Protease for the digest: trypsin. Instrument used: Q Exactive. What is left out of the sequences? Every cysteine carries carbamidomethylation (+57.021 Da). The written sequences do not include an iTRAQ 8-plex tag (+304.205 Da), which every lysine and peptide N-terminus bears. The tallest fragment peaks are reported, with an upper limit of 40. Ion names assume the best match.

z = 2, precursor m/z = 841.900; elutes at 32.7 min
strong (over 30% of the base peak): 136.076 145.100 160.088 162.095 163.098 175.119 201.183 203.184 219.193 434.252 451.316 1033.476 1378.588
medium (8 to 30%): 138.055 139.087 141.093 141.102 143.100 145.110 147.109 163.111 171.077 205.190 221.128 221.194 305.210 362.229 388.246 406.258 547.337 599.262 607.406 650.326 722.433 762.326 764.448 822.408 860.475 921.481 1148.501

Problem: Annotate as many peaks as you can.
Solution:
- 175.119: y1 +R
- 599.262: y4 +YCT
- 762.326: y5 +Y
- 1033.476: y8 +TAV
- 1148.501: y9 +D
- 406.258: b1 +T
- 650.326: b3 +ED
- 822.408: b5 +TA
- 921.481: b6 +V
- 136.076: imm. Y
- 305.210: cleaved tag

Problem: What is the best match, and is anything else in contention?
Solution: TEDTAVYYCTR
Probability correct: 99%

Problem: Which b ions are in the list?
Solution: b1, b3, b5 and b6.